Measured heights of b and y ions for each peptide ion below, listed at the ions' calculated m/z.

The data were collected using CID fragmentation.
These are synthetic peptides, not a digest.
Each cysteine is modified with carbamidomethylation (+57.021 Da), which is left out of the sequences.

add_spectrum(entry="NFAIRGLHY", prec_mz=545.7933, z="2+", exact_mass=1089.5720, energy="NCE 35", msms=[(455.256, 100, "b8^2"), (772.446, 46, "b7"), (829.468, 32, "y7"), (488.772, 16, "y8^2"), (489.246, 16, "y4"), (758.431, 16, "y6"), (319.140, 15, "y2"), (415.238, 12, "y7^2"), (333.156, 12, "b3"), (262.119, 12, "b2"), (645.347, 11, "y5"), (602.341, 7, "b5"), (909.505, 5, "b8"), (446.240, 5, "b4"), (245.126, 3, "y4^2"), (182.081, 2, "y1"), (659.362, 2, "b6"), (976.536, 1, "y8"), (386.727, 1, "b7^2"), (379.719, 1, "y6^2"), (330.185, 1, "b6^2"), (323.177, 1, "y5^2")])

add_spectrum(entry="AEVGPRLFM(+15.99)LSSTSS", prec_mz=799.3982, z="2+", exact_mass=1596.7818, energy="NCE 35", msms=[(746.877, 100, "b14^2"), (728.313, 84, "y7"), (609.321, 79, "b11^2"), (1017.519, 71, "b9"), (1217.635, 64, "b11"), (703.361, 63, "b13^2"), (1130.603, 62, "b10"), (699.358, 53, "y13^2"), (870.483, 50, "b8"), (581.278, 48, "y6"), (1304.667, 43, "b12"), (652.837, 41, "b12^2"), (723.415, 29, "b7"), (649.824, 28, "y12^2"), (875.382, 19, "y8"), (1298.641, 16, "y12"), (1144.567, 13, "y10"), (468.194, 13, "y5"), (610.331, 12, "b6"), (565.805, 12, "b10^2"), (1241.620, 11, "y11"), (763.880, 11, "y14^2"), (621.313, 10, "y11^2"), (381.162, 9, "y4"), (988.466, 8, "y9"), (294.130, 8, "y3"), (1405.714, 8, "b13"), (509.263, 7, "b9^2"), (454.230, 6, "b5"), (300.155, 5, "b3"), (357.177, 4, "b4"), (1397.709, 2, "y13"), (362.211, 1, "b7^2")])

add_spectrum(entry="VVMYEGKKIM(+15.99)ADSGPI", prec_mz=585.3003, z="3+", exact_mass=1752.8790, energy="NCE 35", msms=[(763.373, 100, "b14^2"), (778.378, 12, "y14^2"), (811.899, 5, "b15^2"), (229.155, 4, "y2"), (691.346, 2, "b12^2"), (734.862, 2, "b13^2"), (712.858, 1, "y13^2"), (566.805, 1, "y11^2"), (199.144, 1, "b2"), (827.913, 1, "y15^2"), (598.314, 1, "b10^2"), (622.291, 1, "b5"), (559.272, 1, "y6"), (373.208, 1, "y4"), (493.248, 1, "b4"), (286.176, 1, "y3"), (524.797, 1, "b9^2"), (631.326, 1, "y12^2"), (488.235, 1, "y5"), (706.308, 1, "y7"), (330.185, 1, "b3"), (819.392, 1, "y8"), (468.255, 1, "b8^2"), (679.312, 1, "b6"), (474.247, 1, "y9^2"), (807.407, 1, "b7"), (538.294, 1, "y10^2"), (404.207, 1, "b7^2"), (935.502, 1, "b8"), (1424.709, 1, "y13"), (1195.621, 1, "b10"), (1132.603, 1, "y11"), (947.487, 1, "y9")])

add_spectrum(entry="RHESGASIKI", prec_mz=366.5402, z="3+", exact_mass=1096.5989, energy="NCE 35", msms=[(255.625, 100, "b4^2"), (483.759, 84, "b9^2"), (294.167, 75, "b2"), (460.313, 74, "y4"), (319.654, 72, "b6^2"), (284.135, 59, "b5^2"), (588.372, 57, "y6"), (212.109, 42, "b3^2"), (132.102, 40, "y1"), (838.417, 37, "b8"), (260.197, 34, "y2"), (147.587, 27, "b2^2"), (725.333, 26, "b7"), (531.350, 23, "y5"), (675.404, 21, "y7"), (423.210, 20, "b3"), (567.263, 20, "b5"), (338.205, 18, "y7^2"), (419.712, 12, "b8^2"), (510.242, 12, "b4"), (266.179, 12, "y5^2"), (230.660, 12, "y4^2"), (638.300, 11, "b6"), (373.281, 11, "y3"), (402.727, 9, "y8^2"), (804.446, 2, "y8"), (187.144, 1, "y3^2"), (471.256, 1, "y9^2"), (130.602, 1, "y2^2"), (363.170, 1, "b7^2")])

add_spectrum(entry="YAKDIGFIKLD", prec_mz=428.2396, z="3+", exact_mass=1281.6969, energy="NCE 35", msms=[(488.308, 100, "y4"), (524.805, 72, "y9^2"), (560.324, 58, "y10^2"), (318.192, 53, "y5^2"), (635.376, 35, "y5"), (375.224, 34, "y3"), (648.335, 33, "b6"), (398.205, 21, "b7^2"), (591.314, 17, "b5"), (346.703, 14, "y6^2"), (575.337, 13, "b10^2"), (324.671, 13, "b6^2"), (692.398, 12, "y6"), (235.108, 12, "b2"), (244.658, 12, "y4^2"), (795.404, 11, "b7"), (478.230, 6, "b4"), (247.129, 3, "y2"), (454.747, 2, "b8^2"), (403.245, 2, "y7^2"), (134.045, 2, "y1"), (908.488, 1, "b8"), (296.160, 1, "b5^2"), (518.795, 1, "b9^2"), (363.203, 1, "b3"), (920.509, 1, "y8"), (805.482, 1, "y7"), (1036.583, 1, "b9"), (239.618, 1, "b4^2"), (182.105, 1, "b3^2")])

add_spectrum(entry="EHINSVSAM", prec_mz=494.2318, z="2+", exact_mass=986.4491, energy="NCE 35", msms=[(838.405, 100, "b8"), (680.336, 73, "b6"), (308.127, 46, "y3"), (767.368, 40, "b7"), (150.058, 32, "y1"), (221.095, 29, "y2"), (419.706, 25, "b8^2"), (721.355, 10, "y7"), (407.196, 9, "y4"), (581.268, 6, "b5"), (380.193, 5, "b3"), (608.271, 3, "y6"), (384.188, 2, "b7^2"), (340.672, 2, "b6^2"), (267.109, 2, "b2"), (429.711, 2, "y8^2"), (858.414, 1, "y8"), (494.228, 1, "y5"), (494.236, 1, "b4"), (291.138, 1, "b5^2")])

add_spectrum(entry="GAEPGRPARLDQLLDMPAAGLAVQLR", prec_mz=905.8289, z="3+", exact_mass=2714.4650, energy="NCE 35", msms=[(795.423, 100, "b15^2"), (1126.640, 50, "y11"), (560.797, 44, "b11^2"), (995.600, 17, "y10"), (860.944, 12, "b16^2"), (1595.894, 8, "y15"), (1074.602, 6, "y20^2"), (1241.667, 5, "y12"), (1101.078, 4, "b22^2"), (737.910, 4, "b14^2"), (1214.642, 4, "b24^2"), (827.510, 3, "y8"), (1271.184, 3, "b25^2"), (1150.613, 3, "b23^2"), (756.473, 3, "y7"), (980.507, 3, "b19^2"), (568.284, 3, "b6"), (1065.560, 3, "b21^2"), (1009.018, 3, "b20^2"), (586.367, 2, "y5"), (446.741, 2, "b9^2"), (624.826, 2, "b12^2"), (892.475, 2, "b9"), (1354.751, 2, "y13"), (898.547, 2, "y9"), (498.303, 1, "y10^2"), (990.557, 1, "y18^2"), (1229.689, 1, "y23^2"), (1120.586, 1, "b11"), (944.989, 1, "b18^2"), (665.337, 1, "b7"), (416.262, 1, "y3"), (699.451, 1, "y6"), (1181.163, 1, "y22^2"), (798.451, 1, "y15^2"), (681.368, 1, "b13^2"), (734.421, 1, "y14^2"), (515.330, 1, "y4"), (1589.839, 1, "b15"), (1152.652, 1, "y21^2"), (1005.559, 1, "b10"), (677.879, 1, "y13^2"), (1467.835, 1, "y14"), (503.283, 1, "b10^2"), (412.183, 1, "b5"), (355.161, 1, "b4"), (1329.729, 1, "y25^2"), (621.337, 1, "y12^2"), (1248.644, 1, "b12"), (288.203, 1, "y2"), (350.229, 1, "y6^2"), (1710.921, 1, "y16"), (333.172, 1, "b7^2"), (1824.005, 1, "y17"), (414.259, 1, "y8^2"), (912.506, 1, "y17^2"), (1474.812, 1, "b14"), (258.108, 1, "b3"), (258.169, 1, "y4^2"), (1720.880, 1, "b16"), (909.470, 1, "b17^2")])

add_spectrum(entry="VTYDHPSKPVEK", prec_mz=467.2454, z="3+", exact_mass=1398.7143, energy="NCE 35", msms=[(600.306, 100, "y10^2"), (600.372, 100, "y5"), (650.830, 66, "y11^2"), (461.261, 12, "y8^2"), (201.123, 10, "b2"), (392.732, 6, "y7^2"), (518.775, 5, "y9^2"), (627.312, 2, "b11^2"), (400.682, 2, "b7^2"), (784.456, 2, "y7"), (616.273, 2, "b5"), (479.214, 1, "b4"), (562.790, 1, "b10^2"), (687.404, 1, "y6"), (472.277, 1, "y4"), (300.689, 1, "y5^2"), (236.642, 1, "y4^2"), (147.113, 1, "y1"), (276.155, 1, "y2"), (513.256, 1, "b9^2"), (364.187, 1, "b3"), (928.452, 1, "b8"), (344.205, 1, "y6^2"), (1025.505, 1, "b9"), (308.640, 1, "b5^2"), (921.515, 1, "y8"), (713.325, 1, "b6"), (1036.542, 1, "y9"), (375.224, 1, "y3")])

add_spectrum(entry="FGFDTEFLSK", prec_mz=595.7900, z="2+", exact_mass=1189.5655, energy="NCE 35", msms=[(839.415, 100, "y7"), (986.483, 76, "y8"), (493.745, 69, "y8^2"), (494.297, 69, "y4"), (724.388, 65, "y6"), (467.193, 44, "b4"), (1043.504, 39, "y9"), (623.340, 26, "y5"), (1044.467, 23, "b9"), (205.097, 23, "b2"), (957.435, 21, "b8"), (234.145, 20, "y2"), (352.166, 20, "b3"), (568.240, 17, "b5"), (347.229, 14, "y3"), (697.283, 9, "b6"), (844.351, 7, "b7"), (522.256, 4, "y9^2"), (362.697, 1, "y6^2")])

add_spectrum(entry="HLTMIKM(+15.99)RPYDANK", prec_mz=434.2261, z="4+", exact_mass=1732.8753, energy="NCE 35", msms=[(468.237, 100, "b11^3"), (569.787, 75, "y9^2"), (483.238, 51, "b4"), (447.220, 50, "y4"), (529.931, 39, "b13^3"), (737.371, 37, "b12^2"), (532.946, 37, "y13^3"), (596.323, 36, "b5"), (332.193, 30, "y3"), (251.150, 29, "b2"), (491.916, 23, "b12^3"), (380.194, 16, "y9^3"), (626.329, 15, "y10^2"), (352.198, 15, "b3"), (343.190, 14, "b8^3"), (147.113, 13, "y1"), (461.569, 12, "y11^3"), (354.172, 12, "y6^2"), (701.852, 8, "b11^2"), (707.336, 7, "y6"), (261.156, 6, "y2"), (691.850, 6, "y11^2"), (644.339, 5, "b10^2"), (724.417, 5, "b6"), (288.484, 4, "y7^3"), (337.496, 4, "y8^3"), (242.123, 4, "b4^2"), (242.144, 4, "b6^3"), (742.373, 3, "y12^2"), (610.283, 3, "y5"), (298.665, 3, "b5^2"), (224.114, 2, "y4^2"), (291.156, 1, "b7^3"), (131.081, 1, "y2^2"), (798.915, 1, "y13^2"), (1010.472, 1, "y8"), (436.230, 1, "b7^2"), (429.895, 1, "b10^3"), (863.437, 1, "y7"), (1027.554, 1, "b8"), (1124.607, 1, "b9"), (871.453, 1, "b7"), (1287.670, 1, "b10")])

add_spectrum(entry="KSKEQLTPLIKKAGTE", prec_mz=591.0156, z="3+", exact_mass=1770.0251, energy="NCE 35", msms=[(821.972, 100, "y15^2"), (478.792, 46, "y9^2"), (956.578, 30, "y9"), (778.456, 24, "y14^2"), (746.441, 23, "y7"), (815.462, 23, "b7"), (633.357, 20, "y6"), (714.409, 17, "y13^2"), (714.414, 17, "b6"), (569.845, 16, "b10^2"), (697.940, 16, "b12^2"), (505.262, 15, "y5"), (513.303, 10, "b9^2"), (529.316, 8, "y10^2"), (733.459, 8, "b13^2"), (761.969, 8, "b14^2"), (649.888, 6, "y12^2"), (859.525, 5, "y8"), (408.235, 5, "b7^2"), (373.724, 5, "y7^2"), (377.167, 4, "y4"), (1025.599, 4, "b9"), (473.272, 3, "b4"), (344.229, 3, "b3"), (601.330, 3, "b5"), (216.134, 3, "b2"), (430.266, 3, "y8^2"), (1057.625, 3, "y10"), (912.515, 2, "b8"), (1138.683, 1, "b10"), (317.182, 1, "y6^2"), (357.711, 1, "b6^2"), (249.108, 1, "y2"), (1170.709, 1, "y11"), (306.130, 1, "y3"), (301.169, 1, "b5^2"), (253.134, 1, "y5^2"), (1298.768, 1, "y12"), (1266.778, 1, "b11"), (585.858, 1, "y11^2"), (237.140, 1, "b4^2"), (1427.810, 1, "y13")])

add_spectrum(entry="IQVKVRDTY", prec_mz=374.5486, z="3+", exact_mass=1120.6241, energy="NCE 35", msms=[(440.748, 100, "y7^2"), (504.777, 43, "y8^2"), (242.150, 13, "b2"), (420.259, 13, "b7^2"), (470.782, 9, "b8^2"), (362.745, 7, "b6^2"), (283.129, 6, "y2"), (182.081, 6, "y1"), (391.214, 4, "y6^2"), (653.325, 3, "y5"), (341.218, 2, "b3"), (554.257, 1, "y4"), (469.313, 1, "b4"), (781.420, 1, "y6"), (327.166, 1, "y5^2"), (235.160, 1, "b4^2"), (568.382, 1, "b5"), (398.156, 1, "y3"), (277.632, 1, "y4^2"), (724.483, 1, "b6"), (880.489, 1, "y7")])

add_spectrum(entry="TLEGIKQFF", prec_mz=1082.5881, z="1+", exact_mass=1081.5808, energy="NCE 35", msms=[(917.509, 100, "b8"), (770.441, 84, "b7"), (569.308, 40, "y4"), (739.414, 24, "y6"), (514.287, 21, "b5"), (868.456, 19, "y7"), (642.382, 13, "b6"), (401.203, 7, "b4"), (682.392, 4, "y5"), (441.213, 2, "y3"), (344.182, 1, "b3"), (981.540, 1, "y8")])